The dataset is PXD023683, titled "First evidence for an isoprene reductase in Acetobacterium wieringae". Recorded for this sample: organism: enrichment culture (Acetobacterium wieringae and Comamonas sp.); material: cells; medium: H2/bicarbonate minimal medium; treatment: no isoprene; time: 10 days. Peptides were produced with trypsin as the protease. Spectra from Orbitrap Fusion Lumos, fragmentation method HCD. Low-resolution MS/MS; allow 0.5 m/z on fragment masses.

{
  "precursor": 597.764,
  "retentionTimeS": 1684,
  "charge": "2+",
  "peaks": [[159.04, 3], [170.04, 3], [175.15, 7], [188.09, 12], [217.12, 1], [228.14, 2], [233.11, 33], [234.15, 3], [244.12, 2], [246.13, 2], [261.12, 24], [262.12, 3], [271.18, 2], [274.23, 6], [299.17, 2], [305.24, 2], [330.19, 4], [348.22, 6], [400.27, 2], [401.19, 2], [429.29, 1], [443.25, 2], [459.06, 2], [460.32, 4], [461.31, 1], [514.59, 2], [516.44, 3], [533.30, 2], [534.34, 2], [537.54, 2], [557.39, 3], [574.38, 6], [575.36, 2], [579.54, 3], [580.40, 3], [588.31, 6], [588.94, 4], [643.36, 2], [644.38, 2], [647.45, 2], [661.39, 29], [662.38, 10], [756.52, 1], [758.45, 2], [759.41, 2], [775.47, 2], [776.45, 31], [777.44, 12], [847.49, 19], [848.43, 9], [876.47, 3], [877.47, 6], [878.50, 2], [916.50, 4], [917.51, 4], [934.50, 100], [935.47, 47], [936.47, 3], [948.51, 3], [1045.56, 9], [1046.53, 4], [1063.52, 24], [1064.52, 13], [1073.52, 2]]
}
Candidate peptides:
  MESADSNWVR, 0.99
Modified residues: none | Calculated monoisotopic mass: 1193.5135 Da | Bonds covered: 9 of 9 | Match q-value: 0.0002 | Precursor neutral mass: 1193.513 Da
Peak assignments: 159.04 Imm-W, 175.15 y1, 233.11 a2, 261.12 b2, 274.23 y2, 330.19 b3-H2O, 348.22 b3, 460.32 y3, 461.31 y3+i, 557.39 y4-NH3, 574.38 y4, 575.36 y4+i, 588.94 precursor-H2O²⁺, 661.39 y5, 662.38 y5+i, 758.45 y6-H2O, 776.45 y6, 777.44 y6+i, 847.49 y7, 848.43 y7+i, 916.50 y8-H2O, 934.50 y8, 935.47 y8+i, 1045.56 y9-H2O, 1063.52 y9, 1064.52 y9+i